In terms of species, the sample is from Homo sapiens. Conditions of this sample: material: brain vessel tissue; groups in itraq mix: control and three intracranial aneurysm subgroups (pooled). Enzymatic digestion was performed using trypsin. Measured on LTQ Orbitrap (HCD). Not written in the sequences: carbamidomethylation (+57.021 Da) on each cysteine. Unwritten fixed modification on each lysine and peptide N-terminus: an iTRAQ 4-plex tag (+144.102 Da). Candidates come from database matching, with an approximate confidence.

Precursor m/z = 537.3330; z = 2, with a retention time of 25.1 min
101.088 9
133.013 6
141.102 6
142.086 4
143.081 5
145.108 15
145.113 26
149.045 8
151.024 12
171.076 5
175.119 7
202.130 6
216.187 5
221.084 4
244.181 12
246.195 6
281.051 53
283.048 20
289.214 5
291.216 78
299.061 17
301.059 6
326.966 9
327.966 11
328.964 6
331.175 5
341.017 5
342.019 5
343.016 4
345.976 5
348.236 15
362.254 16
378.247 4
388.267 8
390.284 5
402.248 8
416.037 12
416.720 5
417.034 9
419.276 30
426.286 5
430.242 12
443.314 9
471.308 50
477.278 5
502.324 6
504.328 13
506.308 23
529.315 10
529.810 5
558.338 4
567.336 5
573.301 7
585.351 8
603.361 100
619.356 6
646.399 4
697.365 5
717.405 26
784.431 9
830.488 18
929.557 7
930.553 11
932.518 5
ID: VLNPSGAK [very high, 99%]
Precursor error: +2.8 ppm; Protein match: Filamin-C (FLNC, Q14315); Observed mass: 1072.651 Da; Order taken from the database: none
Peaks accounted for:
ion	m/z
a1	216.187
b1	244.181
y1	291.216
y2	362.254
y3-NH3	402.248
y3	419.276
a3	443.314
b3	471.308
y4	506.308
y5-H2O	585.351
y5	603.361
y6	717.405
y7	830.488